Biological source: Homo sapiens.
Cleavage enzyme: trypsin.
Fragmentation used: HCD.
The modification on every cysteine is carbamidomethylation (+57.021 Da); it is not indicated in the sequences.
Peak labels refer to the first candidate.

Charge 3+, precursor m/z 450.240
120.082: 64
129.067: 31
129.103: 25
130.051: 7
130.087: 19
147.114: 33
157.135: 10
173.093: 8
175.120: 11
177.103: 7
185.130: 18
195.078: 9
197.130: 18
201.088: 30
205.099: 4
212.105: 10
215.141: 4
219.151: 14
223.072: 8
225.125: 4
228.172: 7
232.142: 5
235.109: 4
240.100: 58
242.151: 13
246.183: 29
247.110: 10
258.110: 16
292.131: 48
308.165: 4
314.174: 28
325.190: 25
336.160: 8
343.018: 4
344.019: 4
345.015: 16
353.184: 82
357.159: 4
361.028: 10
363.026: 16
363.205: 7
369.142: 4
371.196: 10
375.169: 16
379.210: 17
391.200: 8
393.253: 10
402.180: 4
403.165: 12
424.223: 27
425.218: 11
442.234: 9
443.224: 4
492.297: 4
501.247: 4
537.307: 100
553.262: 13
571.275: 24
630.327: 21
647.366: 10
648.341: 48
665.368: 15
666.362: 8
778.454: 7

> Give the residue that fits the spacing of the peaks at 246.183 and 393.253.
The spacing comes out at 147.070. That corresponds to phenylalanine (F), residue mass 147.068.

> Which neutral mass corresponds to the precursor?
It is 1347.698 Da, since (m/z − 1.00728) × 3 gives that value.

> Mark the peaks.
Imm-F at 120.082, y1-H2O at 129.103, y1-NH3 at 130.087, y1 at 147.114, internal LA-CO at 157.135, internal AE-CO at 173.093, internal GF-CO at 177.103, internal LA at 185.130, y3^2 at 197.130, internal AE at 201.088, internal GF at 205.099, y2-H2O at 228.172, b2-H2O at 240.100, internal QL at 242.151, y2 at 246.183, b2 at 258.110, internal SGF at 292.131, internal LAE at 314.174, b3-H2O at 353.184, b3 at 371.196, internal SGFV at 391.200, y3 at 393.253, b4-H2O at 424.223, b4 at 442.234, y5 at 537.307, b5-H2O at 553.262, b5 at 571.275, y6-NH3 at 648.341, y6 at 665.368, y7 at 778.454

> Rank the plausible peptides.
EQLAELQSGFVK [90%]

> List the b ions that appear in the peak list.
b2, b3, b4 and b5.

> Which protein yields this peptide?
Golgin subfamily A member 2 (GOLGA2, Q08379), residues 547 to 558.

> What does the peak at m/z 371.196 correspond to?
m/z 371.196 is due to b3, that is, the first 3 residues (EQL), charge 1+.